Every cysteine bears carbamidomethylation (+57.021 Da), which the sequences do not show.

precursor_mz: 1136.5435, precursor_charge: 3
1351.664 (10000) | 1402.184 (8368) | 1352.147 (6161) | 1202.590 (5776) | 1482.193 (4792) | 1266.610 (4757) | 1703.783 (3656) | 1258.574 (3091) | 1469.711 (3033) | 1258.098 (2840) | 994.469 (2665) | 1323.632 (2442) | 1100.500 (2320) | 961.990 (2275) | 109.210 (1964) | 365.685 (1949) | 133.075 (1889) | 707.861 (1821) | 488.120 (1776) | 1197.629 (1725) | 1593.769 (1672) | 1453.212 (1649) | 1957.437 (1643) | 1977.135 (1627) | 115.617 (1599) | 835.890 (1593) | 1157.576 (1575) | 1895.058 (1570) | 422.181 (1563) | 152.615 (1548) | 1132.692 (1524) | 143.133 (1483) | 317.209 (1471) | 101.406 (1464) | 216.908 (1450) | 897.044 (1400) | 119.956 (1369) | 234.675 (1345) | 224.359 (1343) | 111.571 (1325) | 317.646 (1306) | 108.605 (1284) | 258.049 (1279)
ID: LSDQCTGLQGFLVFHSFGGGTGSGFTSLLMER as its M+1 isotope 85%
Mods: only the fixed ones
Monoisotopic mass: 3405.6122 Da
Observed mass: 3406.609 Da (M+1 peak)
Order not fixed by the main ion series: L1-Q4, G7-L8, G10-V13, F14-H15, S16-F17, G18-R32
Assigned peaks:
994.469 → y19^2
1202.590 → y23^2
1258.098 → y24-NH3^2
1266.610 → y24^2
1351.664 → y26^2
1402.184 → y27^2
1469.711 → y15
1482.193 → y28^2
1703.783 → y17

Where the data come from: The sample analysed here came from Homo sapiens. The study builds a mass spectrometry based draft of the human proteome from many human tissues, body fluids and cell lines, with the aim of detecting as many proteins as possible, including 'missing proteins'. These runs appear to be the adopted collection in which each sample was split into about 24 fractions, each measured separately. Cleavage enzyme: trypsin. Fragmentation mode: HCD.